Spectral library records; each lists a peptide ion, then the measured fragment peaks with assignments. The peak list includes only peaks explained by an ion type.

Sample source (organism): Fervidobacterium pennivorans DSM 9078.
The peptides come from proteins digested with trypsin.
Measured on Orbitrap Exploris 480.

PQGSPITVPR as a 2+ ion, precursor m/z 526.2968
> 826.479 (100) "y8"
> 682.428 (61) "y6"
> 226.118 (53) "b2"
> 954.525 (38) "y9"
> 175.119 (22) "y1"
> 198.123 (19) "a2"
> 937.502 (19) "y9-NH3"
> 272.172 (15) "y2"
> 472.288 (13) "y4"
> 769.452 (9) "y7"
> 370.171 (9) "b4"
Assignment confidence: 99%

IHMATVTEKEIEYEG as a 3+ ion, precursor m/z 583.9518
> 136.076 (100) "imm Y"
> 187.072 (64) "y2-H2O"
> 251.151 (49) "b2"
> 382.192 (18) "b3"
> 635.332 (14) "b6-H2O"
> 293.114 (13) "internal EY"
> 570.790 (11) "b10^2+"
> 883.435 (11) "b8"
> 653.340 (9) "b6"
> 265.120 (9) "internal EY-CO"
> 453.228 (9) "b4"
> 554.279 (8) "b5"
> 223.156 (7) "a2"
> 536.265 (7) "b5-H2O"
> 865.427 (7) "b8-H2O"
> 561.789 (7) "b10-H2O^2+"
> 258.145 (7) "internal EK"
> 205.082 (7) "y2"
> 691.857 (6) "b12^2+"
Assignment confidence: 99%

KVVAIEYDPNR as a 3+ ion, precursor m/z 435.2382
> 386.214 (100) "y3"
> 136.076 (90) "imm Y"
> 175.119 (47) "y1"
> 398.276 (18) "b4"
> 511.359 (17) "b5"
> 664.303 (16) "y5"
> 193.611 (16) "y3^2+"
> 501.244 (12) "y4"
> 640.403 (11) "b6"
> 272.133 (11) "y2-NH3"
> 369.187 (10) "y3-NH3"
> 155.118 (8) "b3-H2O^2+"
Assignment confidence: 99%

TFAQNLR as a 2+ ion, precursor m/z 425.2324
> 221.128 (100) "a2"
> 601.341 (91) "y5"
> 120.081 (36) "imm F"
> 530.305 (19) "y4"
> 249.123 (15) "b2"
> 175.119 (13) "y1"
> 748.409 (10) "y6"
> 200.103 (8) "internal AQ"
> 402.246 (8) "y3"
> 584.310 (6) "y5-NH3"
> 513.275 (4) "y4-NH3"
> 158.095 (4) "y1-NH3"
> 314.147 (4) "internal AQN"
Assignment confidence: 99%